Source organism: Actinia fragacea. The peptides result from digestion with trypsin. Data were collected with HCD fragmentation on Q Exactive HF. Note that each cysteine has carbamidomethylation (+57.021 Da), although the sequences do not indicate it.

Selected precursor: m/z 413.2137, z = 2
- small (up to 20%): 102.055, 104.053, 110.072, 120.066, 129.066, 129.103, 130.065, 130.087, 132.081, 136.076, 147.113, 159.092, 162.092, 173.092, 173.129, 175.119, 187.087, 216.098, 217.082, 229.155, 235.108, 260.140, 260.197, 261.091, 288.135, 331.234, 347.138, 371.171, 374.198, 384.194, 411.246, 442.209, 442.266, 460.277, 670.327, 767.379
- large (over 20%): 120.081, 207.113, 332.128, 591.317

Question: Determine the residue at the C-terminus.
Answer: Lysine (K).

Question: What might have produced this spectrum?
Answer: SFMEALK (prob. 0.99)

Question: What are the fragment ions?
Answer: imm. E = 102.055; imm. M = 104.053; imm. F = 120.081; y1-H2O = 129.103; y1-NH3 = 130.087; y1 = 147.113; a2 = 207.113; b2 = 235.108; y2 = 260.197; int. ME = 261.091; y3 = 331.234; int. MEA = 332.128; y4-H2O = 442.266; y4 = 460.277; y5 = 591.317

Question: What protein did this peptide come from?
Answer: Heat shock protein HSP 90-alpha-like (LOC116301725, A0A6P8IJR4, Actinia tenebrosa), residues 116 to 122.

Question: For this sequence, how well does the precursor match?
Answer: The error is +3.2 ppm, given a calculated m/z of 413.2124.

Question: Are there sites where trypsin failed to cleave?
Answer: No missed cleavages.